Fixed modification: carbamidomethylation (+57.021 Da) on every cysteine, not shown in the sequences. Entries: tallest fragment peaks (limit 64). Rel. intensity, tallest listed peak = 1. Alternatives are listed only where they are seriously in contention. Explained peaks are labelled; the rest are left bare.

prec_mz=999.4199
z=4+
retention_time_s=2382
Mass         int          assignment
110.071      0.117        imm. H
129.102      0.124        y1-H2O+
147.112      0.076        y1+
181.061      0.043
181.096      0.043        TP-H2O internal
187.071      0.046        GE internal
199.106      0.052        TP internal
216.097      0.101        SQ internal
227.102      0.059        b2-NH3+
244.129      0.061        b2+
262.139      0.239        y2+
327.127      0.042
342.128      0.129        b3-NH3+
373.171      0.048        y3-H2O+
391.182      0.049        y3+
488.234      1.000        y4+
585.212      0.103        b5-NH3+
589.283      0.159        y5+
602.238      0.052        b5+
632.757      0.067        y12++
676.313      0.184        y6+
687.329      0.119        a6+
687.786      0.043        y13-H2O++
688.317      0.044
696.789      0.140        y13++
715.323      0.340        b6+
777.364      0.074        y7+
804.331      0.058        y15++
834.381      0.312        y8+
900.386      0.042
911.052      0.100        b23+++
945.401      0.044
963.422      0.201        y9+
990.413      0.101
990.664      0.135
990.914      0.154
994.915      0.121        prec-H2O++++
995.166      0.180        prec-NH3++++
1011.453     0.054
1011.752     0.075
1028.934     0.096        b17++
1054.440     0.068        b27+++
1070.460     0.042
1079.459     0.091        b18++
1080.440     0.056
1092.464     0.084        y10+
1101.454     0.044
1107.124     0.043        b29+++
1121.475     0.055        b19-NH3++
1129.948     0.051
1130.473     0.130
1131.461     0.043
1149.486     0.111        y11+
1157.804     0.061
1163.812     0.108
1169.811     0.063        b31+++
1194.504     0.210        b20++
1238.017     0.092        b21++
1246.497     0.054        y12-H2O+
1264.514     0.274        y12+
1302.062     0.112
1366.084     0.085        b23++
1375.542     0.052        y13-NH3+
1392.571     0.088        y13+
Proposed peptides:
- KDDENIPM(ox)ETEETHLEETTESQQN(deam)GEEGTSTPEDK: 98%
Mods: oxidation on M8 and deamidation on N24
Elemental formula: C159H248N42O76S
Calculated monoisotopic mass: 3993.6553 Da
Mass error: -1.2 ppm
Bond coverage: 20 of 34
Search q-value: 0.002
From protein: SWI/SNF-related matrix-associated actin-dependent regulator of chromatin subfamily E member 1 (SMARCE1, Q969G3)
Location: 333-367
Organism: Homo sapiens

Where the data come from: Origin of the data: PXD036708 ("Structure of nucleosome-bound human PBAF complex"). This sample is of Homo sapiens origin. Sample conditions: strain: Expi293F; material: purified recombinant PBAF complex bound to acetylated nucleosome; treatment: DSS cross-linking with ADP-BeF3. The proteins underwent trypsin digestion. The spectra come from Q Exactive, and fragmentation was by HCD.